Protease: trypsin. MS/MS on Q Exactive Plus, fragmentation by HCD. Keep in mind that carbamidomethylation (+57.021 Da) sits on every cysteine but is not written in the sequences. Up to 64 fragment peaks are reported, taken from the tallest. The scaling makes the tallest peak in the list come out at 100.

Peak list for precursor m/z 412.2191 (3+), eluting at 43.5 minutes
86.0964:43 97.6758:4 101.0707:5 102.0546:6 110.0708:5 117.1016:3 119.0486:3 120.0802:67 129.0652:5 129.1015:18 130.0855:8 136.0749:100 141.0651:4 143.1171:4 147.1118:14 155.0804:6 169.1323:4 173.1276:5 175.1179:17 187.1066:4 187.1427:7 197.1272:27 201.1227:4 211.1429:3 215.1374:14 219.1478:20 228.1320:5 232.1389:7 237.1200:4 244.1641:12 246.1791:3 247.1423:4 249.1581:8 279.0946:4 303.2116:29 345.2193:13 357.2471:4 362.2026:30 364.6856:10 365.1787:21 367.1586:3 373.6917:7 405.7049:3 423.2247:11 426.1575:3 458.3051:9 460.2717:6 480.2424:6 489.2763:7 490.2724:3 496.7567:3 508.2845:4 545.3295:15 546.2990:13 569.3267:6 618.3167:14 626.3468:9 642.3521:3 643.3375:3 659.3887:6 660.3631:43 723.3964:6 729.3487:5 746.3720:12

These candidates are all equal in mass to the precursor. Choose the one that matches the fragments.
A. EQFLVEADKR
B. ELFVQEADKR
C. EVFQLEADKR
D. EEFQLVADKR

ELFVQEADKR, choice B.

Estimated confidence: 99%
Labelled peaks:
Imm-L/I	86.0964
Imm-Q	101.0707
a1	102.0546
Imm-F	120.0802
y1	175.1179
a2	215.1374
y2	303.2116
a3	362.2026
y6-H2O^2+	364.6856
y6-NH3^2+	365.1787
y6^2+	373.6917
y7^2+	423.2247
y8^2+	496.7567
y5	618.3167
b6-NH3	729.3487
b6	746.3720